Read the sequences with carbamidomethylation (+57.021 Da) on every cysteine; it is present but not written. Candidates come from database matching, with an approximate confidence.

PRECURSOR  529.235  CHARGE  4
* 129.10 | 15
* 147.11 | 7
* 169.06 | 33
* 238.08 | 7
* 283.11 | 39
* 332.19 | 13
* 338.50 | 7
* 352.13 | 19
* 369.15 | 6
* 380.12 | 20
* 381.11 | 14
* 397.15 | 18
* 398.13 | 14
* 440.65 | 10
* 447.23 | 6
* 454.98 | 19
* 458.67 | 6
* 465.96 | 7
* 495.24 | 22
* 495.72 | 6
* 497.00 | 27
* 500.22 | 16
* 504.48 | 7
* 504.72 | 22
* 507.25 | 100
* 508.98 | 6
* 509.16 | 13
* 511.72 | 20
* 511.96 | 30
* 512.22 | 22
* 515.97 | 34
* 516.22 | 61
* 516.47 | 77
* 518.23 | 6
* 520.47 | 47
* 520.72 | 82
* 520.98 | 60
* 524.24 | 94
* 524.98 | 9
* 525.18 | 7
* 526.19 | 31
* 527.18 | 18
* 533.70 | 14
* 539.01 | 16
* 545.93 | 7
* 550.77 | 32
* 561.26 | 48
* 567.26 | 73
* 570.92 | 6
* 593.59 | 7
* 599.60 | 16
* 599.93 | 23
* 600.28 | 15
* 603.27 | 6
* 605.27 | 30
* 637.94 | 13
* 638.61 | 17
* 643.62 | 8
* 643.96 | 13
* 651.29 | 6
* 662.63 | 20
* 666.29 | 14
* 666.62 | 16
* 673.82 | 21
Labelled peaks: 147.11 y1 +K, 332.19 y3 +GQ, 507.25 y9++, 338.50 y9+++, 550.77 y10++ +S, 673.82 y12++ +M(ox)V, 495.24 y13+++ +H, 524.24 y14+++ +S, 567.26 y15+++ +E, 605.27 y16+++ +N, 518.23 b14+++, 129.10 y1-H2O, 169.06 b2-H2O, 283.11 b3-H2O, 397.15 b4-H2O, 398.13 b4-NH3, 526.19 b5-H2O, 527.18 b5-NH3, 524.98 precursor-NH3++++
First choice: EGNNESHM(ox)VSPPEKDDGQK
Reliability: 99%
Mods: oxidation on M8
Cleavages seen: 10 of 18
Protein match: Coiled-coil domain-containing protein 40 (CCDC40, Q4G0X9)
Location: 24-42
Protein's organism: Homo sapiens
Precursor neutral mass: 2112.911 Da

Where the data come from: Species of origin: Homo sapiens. The digestion used trypsin. Peptides were fragmented with HCD.